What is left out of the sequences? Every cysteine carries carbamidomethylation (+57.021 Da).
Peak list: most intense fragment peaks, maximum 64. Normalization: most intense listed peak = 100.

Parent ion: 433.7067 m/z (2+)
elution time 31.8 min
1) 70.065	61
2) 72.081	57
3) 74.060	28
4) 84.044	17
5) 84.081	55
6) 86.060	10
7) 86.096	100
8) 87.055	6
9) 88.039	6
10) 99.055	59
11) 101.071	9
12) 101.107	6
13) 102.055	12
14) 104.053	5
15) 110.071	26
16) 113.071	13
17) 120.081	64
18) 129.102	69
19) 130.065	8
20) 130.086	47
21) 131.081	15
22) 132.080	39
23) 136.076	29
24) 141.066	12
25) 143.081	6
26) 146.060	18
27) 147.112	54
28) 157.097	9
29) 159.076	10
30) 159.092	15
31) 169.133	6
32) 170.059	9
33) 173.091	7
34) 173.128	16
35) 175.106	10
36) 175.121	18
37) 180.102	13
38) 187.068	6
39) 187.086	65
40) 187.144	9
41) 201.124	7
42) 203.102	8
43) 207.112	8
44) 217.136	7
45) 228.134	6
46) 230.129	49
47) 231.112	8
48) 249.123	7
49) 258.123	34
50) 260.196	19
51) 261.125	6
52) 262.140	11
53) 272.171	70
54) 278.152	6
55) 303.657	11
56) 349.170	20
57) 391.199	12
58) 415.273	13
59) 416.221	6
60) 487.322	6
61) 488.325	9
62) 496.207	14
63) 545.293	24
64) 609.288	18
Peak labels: 86.10 (immonium L/I), 129.10 (y1-H2O), 84.08 (immonium K-NH3), 147.11 (y1), 230.13 (a2), 130.09 (y1-NH3), 258.12 (b2), 545.29 (y5-CH4SO), 349.17 (y3), 609.29 (y5), 159.09 (immonium W), 496.21 (y4), 262.14 (y2), 88.04 (immonium D), 101.11 (immonium K), 104.05 (immonium M)
Call: AWLM[+15.9949]SDK
P(correct): 0.99
Other contenders: none close
Modified residues: oxidation on M4 | Formula: C38H59N9O12S | Cleavages seen: 5 of 6 | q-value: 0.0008 | Residues whose order the peaks leave open: A1-W2

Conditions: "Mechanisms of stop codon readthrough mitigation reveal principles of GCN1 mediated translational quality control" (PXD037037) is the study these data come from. The study's record names Caenorhabditis elegans and Homo sapiens. The enzyme used for digestion was trypsin. Recorded with HCD fragmentation (instrument: Q Exactive HF).